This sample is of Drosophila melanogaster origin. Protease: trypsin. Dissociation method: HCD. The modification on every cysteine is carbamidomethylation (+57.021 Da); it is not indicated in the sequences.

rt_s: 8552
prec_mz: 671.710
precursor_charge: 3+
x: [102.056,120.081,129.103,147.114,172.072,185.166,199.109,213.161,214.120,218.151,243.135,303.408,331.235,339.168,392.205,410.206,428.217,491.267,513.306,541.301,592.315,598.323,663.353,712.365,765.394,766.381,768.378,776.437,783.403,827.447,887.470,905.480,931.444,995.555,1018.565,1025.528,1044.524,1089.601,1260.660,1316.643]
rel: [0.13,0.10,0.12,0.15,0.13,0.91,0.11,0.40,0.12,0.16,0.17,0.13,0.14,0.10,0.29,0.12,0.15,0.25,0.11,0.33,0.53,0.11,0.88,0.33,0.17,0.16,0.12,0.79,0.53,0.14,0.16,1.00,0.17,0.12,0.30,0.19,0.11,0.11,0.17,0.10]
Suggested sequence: IVPTGTALGNALELATCLAK
ID confidence: very high
Formula: C88H153N23O28S; Explained intensity: 70%; Bond coverage: 12 of 19; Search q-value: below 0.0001; Neutral mass: 2012.108 Da
What each peak is:
ion	m/z
E immonium	102.06
y1-H2O	129.10
y1	147.11
int GN	172.07
a2	185.17
int PT	199.11
b2	213.16
y2	218.15
int LE	243.14
y3	331.24
int NALE	428.22
y4	491.27
int PTGTAL	541.30
y5	592.32
y6	663.35
y7	776.44
y8-H2O	887.47
y8	905.48
b11	995.56
y9	1018.57
y10	1089.60
y12	1260.66